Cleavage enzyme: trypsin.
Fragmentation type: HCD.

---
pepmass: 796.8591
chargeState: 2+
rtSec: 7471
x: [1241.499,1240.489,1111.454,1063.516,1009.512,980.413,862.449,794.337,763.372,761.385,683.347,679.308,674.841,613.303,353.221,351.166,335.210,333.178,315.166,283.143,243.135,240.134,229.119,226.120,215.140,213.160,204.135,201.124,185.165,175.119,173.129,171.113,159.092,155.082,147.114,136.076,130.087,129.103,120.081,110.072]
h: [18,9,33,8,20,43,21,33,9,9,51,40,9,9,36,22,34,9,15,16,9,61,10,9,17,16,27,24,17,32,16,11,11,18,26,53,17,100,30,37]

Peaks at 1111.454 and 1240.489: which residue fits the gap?
The peaks are 129.035 apart, matching glutamate (E) with residue mass 129.043.

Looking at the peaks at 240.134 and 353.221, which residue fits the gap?
The difference is 113.087, which corresponds to leucine or isoleucine (L/I), residue mass 113.084.

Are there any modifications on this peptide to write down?
Yes, the peptide bears cyclisation to pyroglutamate on the N-terminus.

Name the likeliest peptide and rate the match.
[Gln->pyro-Glu]-QKIEMWDSMQEGK [secure]

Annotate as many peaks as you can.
{"y1-H2O": 129.103, "y1-NH3": 130.087, "y1": 147.114, "immonium W": 159.092, "y2": 204.135, "internal-IE-CO": 215.140, "b2": 240.134, "internal-IE": 243.135, "y3-H2O": 315.166, "y3": 333.178, "b3-H2O": 335.210, "b3": 353.221, "b5": 613.303, "y6": 679.308, "y7": 794.337, "y8": 980.413, "y9": 1111.454, "y10": 1240.489}

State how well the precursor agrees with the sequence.
That is an error of +1.6 ppm, since the calculated m/z is 796.8578.